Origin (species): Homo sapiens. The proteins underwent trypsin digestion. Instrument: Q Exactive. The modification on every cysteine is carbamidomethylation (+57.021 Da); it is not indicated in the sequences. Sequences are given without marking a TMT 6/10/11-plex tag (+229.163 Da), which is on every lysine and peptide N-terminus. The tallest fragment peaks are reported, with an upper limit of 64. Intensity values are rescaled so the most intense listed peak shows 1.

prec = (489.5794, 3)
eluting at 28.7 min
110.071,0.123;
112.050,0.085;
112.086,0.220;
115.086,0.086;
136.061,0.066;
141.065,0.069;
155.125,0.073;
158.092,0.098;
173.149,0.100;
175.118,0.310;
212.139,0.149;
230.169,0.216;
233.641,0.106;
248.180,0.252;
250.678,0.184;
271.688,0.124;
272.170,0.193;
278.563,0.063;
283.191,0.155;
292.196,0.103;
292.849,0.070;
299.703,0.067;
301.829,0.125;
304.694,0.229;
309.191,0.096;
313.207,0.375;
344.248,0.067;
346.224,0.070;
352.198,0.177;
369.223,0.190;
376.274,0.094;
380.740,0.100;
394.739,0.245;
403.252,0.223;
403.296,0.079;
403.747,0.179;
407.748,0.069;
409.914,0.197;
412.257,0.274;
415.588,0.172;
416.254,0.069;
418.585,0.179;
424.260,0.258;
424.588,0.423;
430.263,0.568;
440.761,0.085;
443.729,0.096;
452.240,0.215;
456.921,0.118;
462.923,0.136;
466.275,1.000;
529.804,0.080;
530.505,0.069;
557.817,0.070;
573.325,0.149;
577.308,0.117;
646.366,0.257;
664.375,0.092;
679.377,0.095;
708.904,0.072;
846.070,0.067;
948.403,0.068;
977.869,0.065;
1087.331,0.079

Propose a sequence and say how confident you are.
RRT[Phospho]PT[Phospho]PPPR
Estimated confidence: 99%
Could also be: n/a

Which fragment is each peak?
112.086 Imm-R-NH3
158.092 y1-NH3
175.118 y1
230.169 cleaved tag
233.641 y4++
271.688 b2++
272.170 y2
313.207 b3-H3PO4++
352.198 y3-NH3
369.223 y3
452.240 b5-H3PO4++
456.921 p-H3PO4+++
466.275 y4
646.366 y6-H3PO4

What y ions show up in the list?
y1, y2, y3 and y4.